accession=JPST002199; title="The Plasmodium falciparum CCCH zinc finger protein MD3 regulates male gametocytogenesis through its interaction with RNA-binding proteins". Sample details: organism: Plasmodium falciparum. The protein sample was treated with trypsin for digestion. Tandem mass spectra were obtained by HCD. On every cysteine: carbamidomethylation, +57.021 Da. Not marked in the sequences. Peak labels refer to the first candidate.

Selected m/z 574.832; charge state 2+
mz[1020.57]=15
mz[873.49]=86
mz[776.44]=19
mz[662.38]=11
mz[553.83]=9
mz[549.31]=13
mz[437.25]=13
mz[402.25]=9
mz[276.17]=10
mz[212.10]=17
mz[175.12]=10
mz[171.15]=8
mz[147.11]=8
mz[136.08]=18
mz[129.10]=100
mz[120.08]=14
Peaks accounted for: y1 +R at 175.12, y3 +IN at 402.25, y4 +F at 549.31, y6 +NL at 776.44, y7 +P at 873.49, y7^2 at 437.25, y8 +F at 1020.57, b2 +KF at 276.17, internal PN at 212.10, immonium F at 120.08
Leading candidate: KFPNLFINR
ID confidence: 0.99
Chemical formula: C55H85N15O12
Calculated monoisotopic mass: 1147.6502 Da
Intensity explained: 57%
Cleavages seen: 6 of 8
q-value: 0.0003
Neutral mass: 1147.649 Da